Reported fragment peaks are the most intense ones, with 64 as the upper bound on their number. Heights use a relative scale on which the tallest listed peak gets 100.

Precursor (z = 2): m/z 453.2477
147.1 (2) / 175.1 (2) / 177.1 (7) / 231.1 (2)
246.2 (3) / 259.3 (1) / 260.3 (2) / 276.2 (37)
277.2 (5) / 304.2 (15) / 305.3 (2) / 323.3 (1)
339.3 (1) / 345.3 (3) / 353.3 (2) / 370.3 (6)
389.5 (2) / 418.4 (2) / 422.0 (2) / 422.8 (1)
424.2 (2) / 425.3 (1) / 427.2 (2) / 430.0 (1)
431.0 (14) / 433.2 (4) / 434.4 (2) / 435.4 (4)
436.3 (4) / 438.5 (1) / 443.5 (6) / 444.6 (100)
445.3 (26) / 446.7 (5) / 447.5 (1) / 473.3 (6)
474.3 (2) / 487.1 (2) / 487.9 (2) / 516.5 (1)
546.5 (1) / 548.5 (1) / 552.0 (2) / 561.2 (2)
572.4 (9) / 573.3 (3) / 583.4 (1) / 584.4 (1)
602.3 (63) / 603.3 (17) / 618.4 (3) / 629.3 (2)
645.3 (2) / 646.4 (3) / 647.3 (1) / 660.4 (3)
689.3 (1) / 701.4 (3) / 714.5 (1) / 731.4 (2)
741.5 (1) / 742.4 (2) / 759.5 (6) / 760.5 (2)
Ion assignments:
| m/z | ion |
|---|---|
| 177.1 | a1+ |
| 246.2 | y2+ |
| 276.2 | a2+ |
| 304.2 | b2+ |
| 345.3 | y3+ |
| 433.2 | b3+ |
| 444.6 | precursor-H2O++ |
| 473.3 | y4+ |
| 474.3 | y4+ isotope |
| 602.3 | y5+ |
| 603.3 | y5+ isotope |
| 660.4 | b5+ |
| 701.4 | y6+ |
Match: (+57.02)-FVEQVAR
Confidence: 85%
Mods: carbamidomethylation on the N-terminus
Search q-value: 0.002
Protein match: Collagen alpha-2(VI) chain (COL6A2, P12110)
Residues whose order the peaks leave open: A6-R7

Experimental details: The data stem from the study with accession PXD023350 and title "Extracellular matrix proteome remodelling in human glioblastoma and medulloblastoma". The sample analysed here came from Homo sapiens. Experimental condition: material: brain tissue; extract: decellularized extracellular matrix. Digestion enzyme: trypsin. Instrument used: LTQ Orbitrap Velos. Fragmentation used: CID. Fragments were measured at unit resolution, so match them within 0.5 m/z.